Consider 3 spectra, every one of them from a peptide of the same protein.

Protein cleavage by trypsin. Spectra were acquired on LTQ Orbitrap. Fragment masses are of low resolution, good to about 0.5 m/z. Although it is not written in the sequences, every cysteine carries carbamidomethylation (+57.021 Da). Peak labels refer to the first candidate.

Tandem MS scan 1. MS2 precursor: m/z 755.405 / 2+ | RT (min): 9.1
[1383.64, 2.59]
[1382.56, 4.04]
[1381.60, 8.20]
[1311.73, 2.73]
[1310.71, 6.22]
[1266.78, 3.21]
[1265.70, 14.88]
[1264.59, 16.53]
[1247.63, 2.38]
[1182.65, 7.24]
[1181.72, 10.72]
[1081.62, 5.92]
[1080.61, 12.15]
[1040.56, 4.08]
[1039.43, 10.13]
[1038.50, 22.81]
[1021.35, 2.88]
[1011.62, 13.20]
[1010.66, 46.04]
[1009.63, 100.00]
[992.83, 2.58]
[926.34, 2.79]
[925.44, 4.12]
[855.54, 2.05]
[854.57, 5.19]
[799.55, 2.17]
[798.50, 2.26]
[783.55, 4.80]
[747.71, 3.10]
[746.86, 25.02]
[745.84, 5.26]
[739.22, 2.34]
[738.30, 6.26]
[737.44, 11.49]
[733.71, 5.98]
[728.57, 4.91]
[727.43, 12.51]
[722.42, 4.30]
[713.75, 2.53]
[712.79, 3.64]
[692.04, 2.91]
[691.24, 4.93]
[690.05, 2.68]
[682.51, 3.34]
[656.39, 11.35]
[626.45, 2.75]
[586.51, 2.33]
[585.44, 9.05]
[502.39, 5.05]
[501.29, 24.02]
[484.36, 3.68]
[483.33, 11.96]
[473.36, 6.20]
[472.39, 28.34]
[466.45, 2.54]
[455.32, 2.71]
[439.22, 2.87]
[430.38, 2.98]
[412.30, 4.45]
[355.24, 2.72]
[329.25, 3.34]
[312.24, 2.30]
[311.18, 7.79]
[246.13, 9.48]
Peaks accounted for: 246.13: y2, 311.18: b3-H2O, 329.25: b3, 472.39: y4, 473.36: y4 13C, 585.44: y5, 586.51: y5 13C, 1038.50: b11, 1181.72: y12, 1182.65: y12 13C, 1247.63: b13-NH3, 1264.59: b13, 1265.70: b13 13C, 1310.71: y13, 1311.73: y13 13C, 1381.60: y14, 1382.56: y14 13C
Top candidate: KAEAAPNAATLPEAR
Match probability: 0.95
Next best: none close

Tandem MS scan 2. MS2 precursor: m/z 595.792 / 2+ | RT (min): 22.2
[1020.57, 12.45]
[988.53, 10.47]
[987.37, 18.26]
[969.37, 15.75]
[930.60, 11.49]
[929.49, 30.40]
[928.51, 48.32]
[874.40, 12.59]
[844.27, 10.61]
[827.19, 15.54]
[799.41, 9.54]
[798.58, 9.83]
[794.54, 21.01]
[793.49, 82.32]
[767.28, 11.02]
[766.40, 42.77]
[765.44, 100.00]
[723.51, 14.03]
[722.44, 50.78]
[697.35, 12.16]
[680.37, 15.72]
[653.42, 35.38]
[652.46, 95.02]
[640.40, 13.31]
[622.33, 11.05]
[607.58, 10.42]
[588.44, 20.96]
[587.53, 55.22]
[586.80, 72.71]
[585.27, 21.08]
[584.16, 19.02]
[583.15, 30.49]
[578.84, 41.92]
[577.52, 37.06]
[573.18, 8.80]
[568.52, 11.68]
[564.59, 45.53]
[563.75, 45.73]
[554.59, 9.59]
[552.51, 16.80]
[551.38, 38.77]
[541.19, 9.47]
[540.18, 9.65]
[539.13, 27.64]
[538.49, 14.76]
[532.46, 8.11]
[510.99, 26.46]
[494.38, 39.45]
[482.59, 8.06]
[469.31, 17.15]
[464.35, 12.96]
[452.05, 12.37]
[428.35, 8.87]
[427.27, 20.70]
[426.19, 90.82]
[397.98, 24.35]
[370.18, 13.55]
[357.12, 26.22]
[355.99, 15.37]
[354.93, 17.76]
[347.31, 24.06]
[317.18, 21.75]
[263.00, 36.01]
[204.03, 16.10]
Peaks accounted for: 204.03: y2, 263.00: b2, 317.18: y3, 426.19: b3, 427.27: b3 13C, 464.35: y4, 539.13: b4, 540.18: b4 13C, 551.38: y5, 552.51: y5 13C, 586.80: p-H2O++, 622.33: b5-H2O, 640.40: b5, 652.46: y6, 653.42: y6 13C, 765.44: y7, 766.40: y7 13C, 874.40: b7, 928.51: y8, 929.49: y8 13C, 969.37: b8-H2O, 987.37: b8, 988.53: b8 13C
Top candidate: M[Oxidation]DYLTSFLGK
Match probability: 0.99
Next best: none close

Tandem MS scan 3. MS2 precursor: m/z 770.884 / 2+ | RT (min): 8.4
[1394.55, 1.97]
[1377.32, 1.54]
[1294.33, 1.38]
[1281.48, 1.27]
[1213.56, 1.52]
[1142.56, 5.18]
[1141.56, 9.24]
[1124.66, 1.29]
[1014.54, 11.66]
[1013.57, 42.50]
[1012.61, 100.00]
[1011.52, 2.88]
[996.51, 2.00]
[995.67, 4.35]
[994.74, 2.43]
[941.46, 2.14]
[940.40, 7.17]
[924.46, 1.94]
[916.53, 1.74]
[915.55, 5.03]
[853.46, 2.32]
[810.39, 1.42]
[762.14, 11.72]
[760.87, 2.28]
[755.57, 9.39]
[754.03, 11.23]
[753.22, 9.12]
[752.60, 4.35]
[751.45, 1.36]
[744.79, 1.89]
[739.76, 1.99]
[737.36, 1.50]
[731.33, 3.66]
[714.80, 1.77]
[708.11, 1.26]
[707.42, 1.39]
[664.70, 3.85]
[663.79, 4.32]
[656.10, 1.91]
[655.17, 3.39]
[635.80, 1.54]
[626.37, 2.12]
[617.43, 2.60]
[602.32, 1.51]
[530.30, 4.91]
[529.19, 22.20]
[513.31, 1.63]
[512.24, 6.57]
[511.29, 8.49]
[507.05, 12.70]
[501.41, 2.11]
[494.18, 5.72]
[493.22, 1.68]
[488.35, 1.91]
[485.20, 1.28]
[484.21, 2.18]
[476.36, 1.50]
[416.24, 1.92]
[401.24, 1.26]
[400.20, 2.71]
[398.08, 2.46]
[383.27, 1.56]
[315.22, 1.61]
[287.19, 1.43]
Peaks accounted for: 400.20: b4, 501.41: a5, 507.05: y9++, 511.29: b5-H2O, 529.19: b5, 530.30: b5 13C, 617.43: y5, 626.37: b6, 663.79: y12++, 731.33: y6, 762.14: p-H2O++, 915.55: y8, 916.53: y8 13C, 995.67: y9-NH3, 996.51: y9-NH3 13C, 1012.61: y9, 1013.57: y9 13C, 1141.56: y10, 1142.56: y10 13C
Top candidate: LTGQEPPSNENNLK
Match probability: 0.99
Next best: none close

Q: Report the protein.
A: Uncharacterized protein (LEL_09371, A0A168C0K1, Akanthomyces lecanii).

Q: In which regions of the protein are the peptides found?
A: KAEAAPNAATLPEAR (24-38), LTGQEPPSNENNLK (64-77), MDYLTSFLGK (156-165).

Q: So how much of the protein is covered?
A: Out of 169 residues, 39; that is 23%.